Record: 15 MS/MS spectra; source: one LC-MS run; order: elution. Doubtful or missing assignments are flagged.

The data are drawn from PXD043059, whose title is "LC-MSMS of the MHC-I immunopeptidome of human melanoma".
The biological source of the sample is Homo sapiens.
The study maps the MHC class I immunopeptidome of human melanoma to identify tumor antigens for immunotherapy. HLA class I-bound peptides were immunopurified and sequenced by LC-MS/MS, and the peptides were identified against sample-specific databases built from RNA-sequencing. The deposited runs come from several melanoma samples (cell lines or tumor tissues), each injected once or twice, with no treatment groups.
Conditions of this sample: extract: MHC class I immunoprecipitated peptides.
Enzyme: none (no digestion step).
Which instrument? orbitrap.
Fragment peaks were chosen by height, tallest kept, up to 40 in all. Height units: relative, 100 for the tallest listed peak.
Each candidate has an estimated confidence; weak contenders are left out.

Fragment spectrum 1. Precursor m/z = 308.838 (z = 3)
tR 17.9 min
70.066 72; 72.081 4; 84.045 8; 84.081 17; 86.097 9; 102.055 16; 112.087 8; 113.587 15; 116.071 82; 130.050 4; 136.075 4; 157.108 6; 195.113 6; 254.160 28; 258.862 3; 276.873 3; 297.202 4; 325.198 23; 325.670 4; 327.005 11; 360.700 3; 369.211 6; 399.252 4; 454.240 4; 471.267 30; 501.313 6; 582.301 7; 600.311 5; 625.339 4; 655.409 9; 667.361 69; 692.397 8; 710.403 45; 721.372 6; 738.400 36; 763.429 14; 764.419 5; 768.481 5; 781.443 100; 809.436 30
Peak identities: Imm-P at 70.07, Imm-R-NH3 at 112.09, y1 at 116.07, b2 at 254.16, y3-H2O at 325.20, b7-H2O 2+ at 360.70, b6 at 582.30, a7 at 710.40, b7-NH3 at 721.37, b7 at 738.40, a8 at 781.44, b8 at 809.44
Putative IDs: {"RPGSSPRAP": 0.60, "APREARGAP": 0.15, "anything else": 0.25}

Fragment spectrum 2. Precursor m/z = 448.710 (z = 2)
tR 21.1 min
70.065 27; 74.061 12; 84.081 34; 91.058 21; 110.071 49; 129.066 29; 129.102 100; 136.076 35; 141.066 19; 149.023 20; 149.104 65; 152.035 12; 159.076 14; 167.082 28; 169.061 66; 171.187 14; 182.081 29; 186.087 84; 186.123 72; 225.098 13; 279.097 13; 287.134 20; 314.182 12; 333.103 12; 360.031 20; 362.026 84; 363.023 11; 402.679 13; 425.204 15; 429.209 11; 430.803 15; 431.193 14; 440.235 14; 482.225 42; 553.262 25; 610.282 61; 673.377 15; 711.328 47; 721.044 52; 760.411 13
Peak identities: none made
Putative IDs: no peptide assigned

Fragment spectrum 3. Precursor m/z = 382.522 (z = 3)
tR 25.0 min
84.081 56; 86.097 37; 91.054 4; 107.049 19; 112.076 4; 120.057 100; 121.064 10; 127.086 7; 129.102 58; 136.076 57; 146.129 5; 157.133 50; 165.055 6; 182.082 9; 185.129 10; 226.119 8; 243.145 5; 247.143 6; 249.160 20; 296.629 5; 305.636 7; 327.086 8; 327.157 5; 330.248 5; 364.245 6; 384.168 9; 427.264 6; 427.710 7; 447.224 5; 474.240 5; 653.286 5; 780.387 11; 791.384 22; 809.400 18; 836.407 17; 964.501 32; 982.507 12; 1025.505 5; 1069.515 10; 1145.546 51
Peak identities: none made
Putative IDs: unidentified

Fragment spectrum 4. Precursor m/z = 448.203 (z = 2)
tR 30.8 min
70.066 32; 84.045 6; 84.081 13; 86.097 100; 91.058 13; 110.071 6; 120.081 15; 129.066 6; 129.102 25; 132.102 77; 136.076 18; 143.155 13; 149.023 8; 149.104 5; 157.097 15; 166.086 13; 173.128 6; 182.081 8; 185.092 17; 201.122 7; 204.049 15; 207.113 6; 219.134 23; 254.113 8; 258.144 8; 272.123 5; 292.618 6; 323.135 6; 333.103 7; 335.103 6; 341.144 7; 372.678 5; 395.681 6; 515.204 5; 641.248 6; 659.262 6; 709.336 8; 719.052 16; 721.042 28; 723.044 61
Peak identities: Imm-P at 70.07, Imm-L/I at 86.10, y1 at 132.10, a2 at 157.10, b2 at 185.09, y2-H2O at 201.12, y2 at 219.13, b3-H2O at 254.11, y3-H2O at 258.14, b3 at 272.12, b4-H2O at 341.14, b6-H2O at 515.20, b8-H2O at 659.26
Putative IDs: {"SPSSSSSGSL": 0.85, "anything else": 0.15}
PTMs: none
Bonds covered: 4 of 9
From protein: Polycomb group protein ASXL1 (ASXL1, Q8IXJ9)
Order not shown by the fragments: S1-P2, S4-G8

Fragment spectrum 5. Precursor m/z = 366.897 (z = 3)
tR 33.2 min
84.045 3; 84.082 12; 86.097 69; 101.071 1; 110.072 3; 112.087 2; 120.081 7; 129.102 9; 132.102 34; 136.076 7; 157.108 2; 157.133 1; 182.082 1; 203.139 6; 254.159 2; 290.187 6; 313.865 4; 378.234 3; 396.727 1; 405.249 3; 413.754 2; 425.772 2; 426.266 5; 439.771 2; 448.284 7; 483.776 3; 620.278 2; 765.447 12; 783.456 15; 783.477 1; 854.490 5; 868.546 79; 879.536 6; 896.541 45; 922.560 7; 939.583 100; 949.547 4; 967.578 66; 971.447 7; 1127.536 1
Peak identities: Imm-K-NH3 at 84.08, Imm-L/I at 86.10, Imm-R-NH3 at 112.09, y1 at 132.10, y2 at 203.14, b2 at 254.16, b8-H2O 2+ at 439.77, b7-H2O at 765.45, b7 at 783.46, a8 at 868.55, b8 at 896.54, a9 at 939.58, b9 at 967.58
Putative IDs: {"RPKRTGSLAL": 0.90}
PTMs: none
Bonds covered: 4 of 9
From protein: Retinoblastoma-like protein 1 (RBL1, P28749)
Order not shown by the fragments: R1-P2, K3-S7

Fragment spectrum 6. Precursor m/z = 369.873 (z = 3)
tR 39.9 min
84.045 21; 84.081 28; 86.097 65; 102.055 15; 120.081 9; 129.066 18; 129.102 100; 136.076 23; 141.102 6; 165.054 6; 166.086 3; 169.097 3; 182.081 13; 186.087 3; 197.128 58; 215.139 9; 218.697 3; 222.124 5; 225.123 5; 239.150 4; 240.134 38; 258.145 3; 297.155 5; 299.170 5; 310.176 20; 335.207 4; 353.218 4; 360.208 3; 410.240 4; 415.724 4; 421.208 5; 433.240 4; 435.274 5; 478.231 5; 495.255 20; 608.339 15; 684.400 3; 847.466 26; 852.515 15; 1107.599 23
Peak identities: none made
Putative IDs: not identified

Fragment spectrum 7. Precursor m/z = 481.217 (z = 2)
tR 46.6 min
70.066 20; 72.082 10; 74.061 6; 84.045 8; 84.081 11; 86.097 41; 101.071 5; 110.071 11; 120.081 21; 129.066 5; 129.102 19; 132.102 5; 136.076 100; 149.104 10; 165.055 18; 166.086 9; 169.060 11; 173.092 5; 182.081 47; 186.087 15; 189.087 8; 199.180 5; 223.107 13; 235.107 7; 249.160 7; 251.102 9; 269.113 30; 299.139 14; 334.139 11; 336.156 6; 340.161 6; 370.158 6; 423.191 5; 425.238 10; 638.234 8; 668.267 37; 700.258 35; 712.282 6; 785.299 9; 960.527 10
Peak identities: Imm-T at 74.06, Imm-Q-NH3 at 84.05, Imm-Q at 101.07, Imm-Y at 136.08, b2-NH3 at 169.06, y1 at 182.08, b2 at 186.09, y2-H2O at 251.10, y2 at 269.11, internal-TAY at 336.16, b4-H2O at 340.16, y3 at 370.16, y4-H2O at 423.19
Putative IDs: {"GQTAYATSY": 0.85, "anything else": 0.15}
PTMs: none
Bonds covered: 4 of 8
From protein: RNA-binding protein EWS (EWSR1, Q01844)
Order not shown by the fragments: G1-Q2, T3-A6

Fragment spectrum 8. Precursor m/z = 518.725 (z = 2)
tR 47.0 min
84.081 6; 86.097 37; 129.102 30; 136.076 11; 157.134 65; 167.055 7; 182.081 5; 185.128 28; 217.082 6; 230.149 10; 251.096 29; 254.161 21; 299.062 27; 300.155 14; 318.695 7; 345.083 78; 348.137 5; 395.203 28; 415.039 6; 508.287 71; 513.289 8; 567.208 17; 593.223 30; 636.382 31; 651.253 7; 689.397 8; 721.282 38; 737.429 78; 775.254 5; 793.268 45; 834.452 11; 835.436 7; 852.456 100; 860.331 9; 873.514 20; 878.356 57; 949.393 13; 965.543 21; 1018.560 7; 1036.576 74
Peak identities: none made
Putative IDs: unassigned
Part of the spectrum fits: ALDTKIGRY/2 at m/z 518.79, with y1 at 182.08, b2 at 185.13, b3 at 300.16, y3 at 395.20, y4 at 508.29, y5 at 636.38, y6 at 737.43, y7 at 852.46, y8 at 965.54

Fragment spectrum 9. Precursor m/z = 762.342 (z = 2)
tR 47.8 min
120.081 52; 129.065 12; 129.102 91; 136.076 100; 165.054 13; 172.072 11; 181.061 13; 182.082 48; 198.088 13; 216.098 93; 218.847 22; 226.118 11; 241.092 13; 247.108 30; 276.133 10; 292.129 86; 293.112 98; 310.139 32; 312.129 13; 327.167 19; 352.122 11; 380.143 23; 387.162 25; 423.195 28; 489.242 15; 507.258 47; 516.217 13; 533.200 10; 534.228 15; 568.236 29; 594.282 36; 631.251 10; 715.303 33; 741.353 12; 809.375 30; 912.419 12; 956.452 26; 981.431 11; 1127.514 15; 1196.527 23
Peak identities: Imm-F at 120.08, Imm-Y at 136.08, internal-GGG at 172.07, y1 at 182.08, b2-H2O at 198.09, b2 at 216.10, internal-QF at 276.13, y2-H2O at 292.13, y2-NH3 at 293.11, y2 at 310.14, b3-NH3 at 327.17, y3-NH3 at 380.14, b4-H2O at 489.24, b4 at 507.26, y6 at 568.24, b5 at 594.28, y7 at 715.30, b7 at 809.38, b8 at 956.45, b11 at 1127.51, b12-H2O at 1196.53
Putative IDs: {"TNKYSSQFGGGSQY": 0.99}
PTMs: none
Bonds covered: 8 of 13
From protein: Eukaryotic translation initiation factor 3 subunit D (EIF3D, O15371)
Order not shown by the fragments: T1-N2, K3-Y4, S6-Q7

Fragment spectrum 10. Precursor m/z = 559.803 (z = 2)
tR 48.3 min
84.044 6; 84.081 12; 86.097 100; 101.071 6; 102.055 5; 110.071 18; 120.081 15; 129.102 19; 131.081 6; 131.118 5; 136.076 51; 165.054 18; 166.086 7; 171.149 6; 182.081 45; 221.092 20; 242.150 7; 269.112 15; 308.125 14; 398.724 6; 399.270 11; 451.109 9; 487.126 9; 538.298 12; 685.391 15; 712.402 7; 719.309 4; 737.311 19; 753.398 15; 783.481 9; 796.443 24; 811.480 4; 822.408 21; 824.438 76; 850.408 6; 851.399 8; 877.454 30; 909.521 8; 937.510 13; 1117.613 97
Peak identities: Imm-Q-NH3 at 84.04, Imm-L/I at 86.10, Imm-Q at 101.07, Imm-Y at 136.08, y1 at 182.08, b2 at 242.15, b7 at 753.40, a8 at 796.44, b8 at 824.44, y8 at 877.45
Putative IDs: {"IQSRPGNALY": 0.85, "anything else": 0.15}
PTMs: none
Bonds covered: 4 of 9
From protein: Delta-sarcoglycan (SGCD, Q92629)
Order not shown by the fragments: I1-Q2, S3-N7

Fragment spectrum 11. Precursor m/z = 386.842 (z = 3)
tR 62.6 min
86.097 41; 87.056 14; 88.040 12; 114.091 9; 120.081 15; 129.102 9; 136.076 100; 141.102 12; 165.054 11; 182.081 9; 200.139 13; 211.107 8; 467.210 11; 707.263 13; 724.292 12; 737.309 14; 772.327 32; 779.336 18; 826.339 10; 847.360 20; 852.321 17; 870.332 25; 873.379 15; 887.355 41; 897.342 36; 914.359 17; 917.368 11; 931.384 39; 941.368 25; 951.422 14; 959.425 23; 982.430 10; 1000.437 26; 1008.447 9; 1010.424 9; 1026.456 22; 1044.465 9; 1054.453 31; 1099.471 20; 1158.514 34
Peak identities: none made
Putative IDs: no reliable match

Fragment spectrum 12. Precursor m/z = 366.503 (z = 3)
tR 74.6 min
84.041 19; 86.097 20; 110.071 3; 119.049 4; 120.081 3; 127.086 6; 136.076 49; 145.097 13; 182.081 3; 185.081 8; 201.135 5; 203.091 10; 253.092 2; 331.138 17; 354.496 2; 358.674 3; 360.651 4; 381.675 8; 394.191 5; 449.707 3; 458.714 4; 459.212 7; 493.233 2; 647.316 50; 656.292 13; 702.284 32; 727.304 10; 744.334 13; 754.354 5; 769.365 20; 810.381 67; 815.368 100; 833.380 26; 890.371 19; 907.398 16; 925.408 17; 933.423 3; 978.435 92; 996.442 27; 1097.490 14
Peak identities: none made
Putative IDs: unidentified

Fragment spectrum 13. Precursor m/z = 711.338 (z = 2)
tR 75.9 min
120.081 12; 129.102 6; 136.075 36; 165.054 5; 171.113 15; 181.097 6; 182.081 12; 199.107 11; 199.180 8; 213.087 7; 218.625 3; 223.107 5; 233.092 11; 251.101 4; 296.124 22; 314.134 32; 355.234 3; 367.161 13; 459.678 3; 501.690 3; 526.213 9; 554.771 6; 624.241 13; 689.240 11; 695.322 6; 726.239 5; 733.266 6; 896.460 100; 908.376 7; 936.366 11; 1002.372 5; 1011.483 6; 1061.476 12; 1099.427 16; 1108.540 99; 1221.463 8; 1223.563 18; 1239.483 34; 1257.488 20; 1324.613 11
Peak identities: Imm-F at 120.08, Imm-Y at 136.08, a2 at 171.11, b2-H2O at 181.10, y1 at 182.08, b2 at 199.11, internal-DP at 213.09, y2-H2O at 251.10, b3-H2O at 296.12, b3 at 314.13, b5 at 526.21, y10 2+ at 554.77, y8 at 896.46, y9 at 1011.48, y10 at 1108.54, y11 at 1223.56, y12 at 1324.61
Putative IDs: {"PTDPDPIRGFGSY": 0.99}
PTMs: none
Bonds covered: 6 of 12
From protein: Protein mono-ADP-ribosyltransferase PARP4 (PARP4, Q9UKK3)
Order not shown by the fragments: P6-S12

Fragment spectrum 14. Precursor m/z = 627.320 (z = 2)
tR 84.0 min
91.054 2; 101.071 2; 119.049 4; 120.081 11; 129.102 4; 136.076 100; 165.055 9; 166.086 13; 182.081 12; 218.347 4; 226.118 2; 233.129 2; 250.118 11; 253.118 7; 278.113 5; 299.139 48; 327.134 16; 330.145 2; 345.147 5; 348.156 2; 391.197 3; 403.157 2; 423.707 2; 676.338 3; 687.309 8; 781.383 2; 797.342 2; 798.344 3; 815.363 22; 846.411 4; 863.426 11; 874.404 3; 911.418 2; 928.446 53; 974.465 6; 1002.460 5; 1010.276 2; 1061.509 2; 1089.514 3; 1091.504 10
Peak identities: none made
Putative IDs: no reliable match

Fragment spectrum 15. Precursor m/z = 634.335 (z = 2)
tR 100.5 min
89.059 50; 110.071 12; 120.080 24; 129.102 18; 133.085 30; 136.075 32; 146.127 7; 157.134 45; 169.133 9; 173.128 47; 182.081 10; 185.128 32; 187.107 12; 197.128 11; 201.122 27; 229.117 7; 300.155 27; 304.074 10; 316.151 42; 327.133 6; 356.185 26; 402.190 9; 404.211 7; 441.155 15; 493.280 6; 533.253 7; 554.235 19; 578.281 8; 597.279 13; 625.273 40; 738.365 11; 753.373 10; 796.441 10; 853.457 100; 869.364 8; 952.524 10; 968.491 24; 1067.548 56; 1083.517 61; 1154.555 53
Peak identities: none made
Putative IDs: none found